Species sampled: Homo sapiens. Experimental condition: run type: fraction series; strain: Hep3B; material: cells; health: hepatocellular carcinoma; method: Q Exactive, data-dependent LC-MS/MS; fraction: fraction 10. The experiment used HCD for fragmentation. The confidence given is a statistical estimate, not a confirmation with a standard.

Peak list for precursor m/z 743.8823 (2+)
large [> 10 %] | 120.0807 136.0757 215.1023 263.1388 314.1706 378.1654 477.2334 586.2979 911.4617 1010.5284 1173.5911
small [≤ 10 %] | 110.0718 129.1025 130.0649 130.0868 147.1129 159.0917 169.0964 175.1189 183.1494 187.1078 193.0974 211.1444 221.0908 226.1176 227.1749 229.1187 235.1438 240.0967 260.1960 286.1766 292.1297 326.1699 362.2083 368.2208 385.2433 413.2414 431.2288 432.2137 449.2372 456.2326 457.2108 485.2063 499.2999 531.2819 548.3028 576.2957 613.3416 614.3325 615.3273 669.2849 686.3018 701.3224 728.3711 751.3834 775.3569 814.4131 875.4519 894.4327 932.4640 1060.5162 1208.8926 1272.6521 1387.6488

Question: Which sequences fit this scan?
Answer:
#1 VDVYVPLDFYTR - 99%

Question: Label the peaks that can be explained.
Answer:
| m/z | ion |
|---|---|
| 175.1189 | y1 |
| 586.2979 | y4 |
| 701.3224 | y5 |
| 814.4131 | y6 |
| 911.4617 | y7 |
| 456.2326 | y7^2 |
| 1010.5284 | y8 |
| 1173.5911 | y9 |
| 1272.6521 | y10 |
| 215.1023 | b2 |
| 314.1706 | b3 |
| 477.2334 | b4 |
| 576.2957 | b5 |
| 894.4327 | y7-17 |
| 187.1078 | a2 |
| 286.1766 | a3 |
| 449.2372 | a4 |
| 548.3028 | a5 |
| 183.1494 | int PL-28 |
| 211.1444 | int PL |
| 229.1187 | int LD |
| 235.1438 | int VY-28 |
| 263.1388 | int VY |
| 326.1699 | int PLD |
| 362.2083 | int VYV |
| 378.1654 | int DVY |
| 120.0807 | F immonium |
| 136.0757 | Y immonium |

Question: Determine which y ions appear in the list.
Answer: y1, y4, y5, y6, y7, y8, y9 and y10.

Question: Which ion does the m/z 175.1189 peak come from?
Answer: m/z 175.1189 is assigned as y1, that is, the last residue (R), charge 1+.

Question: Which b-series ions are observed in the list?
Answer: b2, b3, b4 and b5.